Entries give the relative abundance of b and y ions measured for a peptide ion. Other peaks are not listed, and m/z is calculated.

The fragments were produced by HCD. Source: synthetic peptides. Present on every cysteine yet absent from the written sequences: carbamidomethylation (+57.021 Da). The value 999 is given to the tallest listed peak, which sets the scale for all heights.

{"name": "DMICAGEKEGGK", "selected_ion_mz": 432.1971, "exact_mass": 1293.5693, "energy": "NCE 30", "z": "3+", "peakList": [[147.113,63,"y1"],[204.134,14,"y2"],[247.075,202,"b2"],[261.156,116,"y3"],[352.682,63,"y7++"],[360.159,9,"b3"],[388.201,98,"y8++"],[390.198,106,"y4"],[468.216,999,"y9++"],[518.293,119,"y5"],[524.758,490,"y10++"],[590.278,8,"y11++"],[704.357,403,"y7"],[775.394,647,"y8"],[935.425,261,"y9"]]}

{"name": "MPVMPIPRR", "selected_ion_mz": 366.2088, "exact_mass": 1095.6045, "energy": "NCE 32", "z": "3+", "peakList": [[175.119,445,"y1"],[214.640,78,"y3++"],[229.101,39,"b2"],[271.182,22,"y4++"],[319.708,793,"y5++"],[328.169,116,"b3"],[331.220,13,"y2"],[385.229,999,"y6++"],[428.273,357,"y3"],[434.763,607,"y7++"],[483.289,659,"y8++"],[541.357,63,"y4"],[638.410,616,"y5"],[769.450,179,"y6"],[868.519,60,"y7"]]}

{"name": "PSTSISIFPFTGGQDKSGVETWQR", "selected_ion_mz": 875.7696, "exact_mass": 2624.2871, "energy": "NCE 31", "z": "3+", "peakList": [[175.119,130,"y1"],[185.092,188,"b2"],[245.132,63,"y3++"],[286.140,113,"b3"],[303.178,47,"y2"],[373.172,207,"b4"],[486.256,95,"b5"],[489.257,66,"y3"],[573.288,55,"b6"],[590.305,111,"y4"],[686.372,35,"b7"],[724.350,52,"y13++"],[774.874,134,"y14++"],[832.420,37,"b16++"],[833.440,69,"b8"],[848.408,68,"y15++"],[875.437,323,"y7"],[896.934,999,"y16++"],[962.469,246,"y8"],[970.469,608,"y17++"],[1027.010,91,"y18++"],[1070.526,450,"y19++"],[1090.564,92,"y9"],[1127.069,120,"y20++"],[1170.585,76,"y21++"],[1205.591,91,"y10"],[1221.108,87,"y22++"],[1264.624,99,"y23++"],[1390.671,55,"y12"],[1447.692,98,"y13"],[1792.861,75,"y16"]]}

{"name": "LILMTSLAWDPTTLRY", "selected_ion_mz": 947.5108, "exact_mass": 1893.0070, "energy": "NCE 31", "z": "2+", "peakList": [[227.175,357,"b2"],[338.182,55,"y2"],[340.259,207,"b3"],[451.266,19,"y3"],[471.300,17,"b4"],[552.314,28,"y4"],[572.348,18,"b5"],[659.380,28,"b6"],[750.414,999,"y6"],[865.441,151,"y7"],[1051.521,259,"y8"],[1122.558,289,"y9"],[1235.642,96,"y10"],[1322.674,135,"y11"],[1423.722,141,"y12"],[1554.762,68,"y13"],[1667.846,40,"y14"]]}

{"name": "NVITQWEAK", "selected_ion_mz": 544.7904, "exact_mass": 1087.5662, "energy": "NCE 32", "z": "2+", "peakList": [[147.113,58,"y1"],[214.119,742,"b2"],[218.150,141,"y2"],[327.203,126,"b3"],[331.169,2,"y5++"],[347.193,108,"y3"],[381.693,13,"y6++"],[428.250,15,"b4"],[438.235,11,"y7++"],[533.272,286,"y4"],[556.309,2,"b5"],[661.330,126,"y5"],[742.388,2,"b6"],[762.378,686,"y6"],[871.431,4,"b7"],[875.462,999,"y7"],[974.531,16,"y8"]]}

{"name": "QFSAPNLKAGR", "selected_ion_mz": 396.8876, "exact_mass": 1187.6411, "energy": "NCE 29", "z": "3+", "peakList": [[175.119,151,"y1"],[216.140,17,"y4++"],[232.140,58,"y2"],[272.682,29,"y5++"],[303.178,370,"y3"],[329.703,123,"y6++"],[378.230,999,"y7++"],[413.748,119,"y8++"],[431.272,356,"y4"],[443.743,72,"b8++"],[457.264,102,"y9++"],[530.799,12,"y10++"],[544.357,227,"y5"],[658.399,227,"y6"],[755.452,158,"y7"]]}

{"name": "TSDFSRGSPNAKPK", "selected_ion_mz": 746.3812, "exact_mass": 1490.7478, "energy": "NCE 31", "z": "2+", "peakList": [[147.113,67,"y1"],[189.087,33,"b2"],[244.166,999,"y2"],[304.114,31,"b3"],[372.261,52,"y3"],[443.298,20,"y4"],[560.755,35,"b11++"],[594.828,109,"y11++"],[624.802,42,"b12++"],[654.393,19,"y6"],[673.328,127,"b13++"],[694.315,28,"b6"],[695.857,23,"y13++"],[838.369,110,"b8"],[1049.465,81,"b10"],[1120.502,298,"b11"],[1248.597,771,"b12"]]}

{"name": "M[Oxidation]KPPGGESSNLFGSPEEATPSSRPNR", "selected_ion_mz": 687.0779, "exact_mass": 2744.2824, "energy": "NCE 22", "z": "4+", "peakList": [[276.138,78,"b2"],[357.168,18,"b7++"],[400.684,21,"b8++"],[444.200,39,"b9++"],[447.557,135,"y12+++"],[476.567,35,"y13+++"],[501.221,158,"b10++"],[544.597,50,"y15+++"],[557.763,355,"b11++"],[582.292,23,"y16+++"],[620.306,21,"y17+++"],[622.305,34,"y11++"],[631.298,143,"b12++"],[659.808,42,"b13++"],[670.831,493,"y12++"],[678.328,110,"y19+++"],[703.324,63,"b14++"],[714.347,142,"y13++"],[742.858,999,"y14++"],[816.392,936,"y15++"],[824.058,73,"y24+++"],[872.934,143,"y16++"],[887.393,44,"b9"],[929.956,71,"y17++"],[1001.436,52,"b10"],[1114.520,43,"b11"],[1261.588,15,"b12"],[1405.642,17,"b14"]]}